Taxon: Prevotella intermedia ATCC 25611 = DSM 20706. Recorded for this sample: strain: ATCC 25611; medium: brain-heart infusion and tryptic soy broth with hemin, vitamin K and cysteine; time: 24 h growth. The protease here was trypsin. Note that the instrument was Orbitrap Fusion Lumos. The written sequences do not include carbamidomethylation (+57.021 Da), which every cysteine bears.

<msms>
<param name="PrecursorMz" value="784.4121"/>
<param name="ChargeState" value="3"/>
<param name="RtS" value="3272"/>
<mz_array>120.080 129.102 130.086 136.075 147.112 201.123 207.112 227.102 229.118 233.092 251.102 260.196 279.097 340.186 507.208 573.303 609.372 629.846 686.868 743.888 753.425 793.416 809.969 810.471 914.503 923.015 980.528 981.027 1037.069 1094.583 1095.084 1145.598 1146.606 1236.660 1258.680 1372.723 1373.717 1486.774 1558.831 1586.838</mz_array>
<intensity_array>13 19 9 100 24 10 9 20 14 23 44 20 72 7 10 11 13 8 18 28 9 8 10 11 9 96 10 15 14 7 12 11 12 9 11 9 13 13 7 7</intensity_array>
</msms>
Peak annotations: 120.080 is imm(F), 129.102 is y1-H2O, 130.086 is y1-NH3, 136.075 is imm(Y), 147.112 is y1, 201.123 is internal DL-CO, 227.102 is internal PE, 229.118 is internal DL, 251.102 is a2, 260.196 is y2, 279.097 is b2, 340.186 is internal PEI, 507.208 is b4, 609.372 is internal PEILR, 753.425 is y12^2, 809.969 is y13^2, 810.471 is y13^2+i, 914.503 is y15-NH3^2, 923.015 is y15^2, 980.528 is y16^2, 981.027 is y16^2+i, 1037.069 is y17^2, 1094.583 is y18^2, 1095.084 is y18^2+i, 1236.660 is y10
Candidate sequences:
- YDLDPEILRPYFELNNVIK (prob. 99%)
PTMs: none | Molecular formula: C110H167N25O32 | Calculated monoisotopic mass: 2350.2209 Da | Error: -2.7 ppm | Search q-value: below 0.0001 | Measured neutral mass: 2350.214 Da